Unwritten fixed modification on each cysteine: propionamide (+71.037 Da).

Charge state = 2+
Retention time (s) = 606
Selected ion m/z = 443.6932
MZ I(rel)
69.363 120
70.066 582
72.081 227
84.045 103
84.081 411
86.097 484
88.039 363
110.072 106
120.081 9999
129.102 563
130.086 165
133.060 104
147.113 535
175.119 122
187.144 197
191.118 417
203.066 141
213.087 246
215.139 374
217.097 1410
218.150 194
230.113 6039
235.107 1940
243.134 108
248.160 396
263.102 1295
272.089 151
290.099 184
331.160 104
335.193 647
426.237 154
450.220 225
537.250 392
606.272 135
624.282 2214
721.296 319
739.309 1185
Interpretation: FDSSN[Deamidated]STK
Reliability: 99%
Modifications: deamidation on N5; Monoisotopic mass: 885.3716 Da; Matched intensity: 70%; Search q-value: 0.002; Protein: Glycogen phosphorylase, liver form (PYGL, Q0VCM4); Species: Bos taurus; Order taken from the database: none
Assignments: K-17 immonium = 84.08, D immonium = 88.04, F immonium = 120.08, y1-18 = 129.10, y1-17 = 130.09, y1 = 147.11, internal-DS = 203.07, y4-17^2 = 217.10, a2 = 235.11, y2 = 248.16, b2 = 263.10, internal-DSS-18 = 272.09, internal-DSS = 290.10, y3 = 335.19, y4 = 450.22, y5 = 537.25, y6-18 = 606.27, y6 = 624.28, y7-18 = 721.30, y7 = 739.31

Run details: The sample originates from Bos taurus. Sample details: strain: German Holstein; material: kidney cortex and medulla; medium: total mixed ration, 15% crude protein. Proteins were digested with trypsin. The spectra were recorded on Q Exactive HF.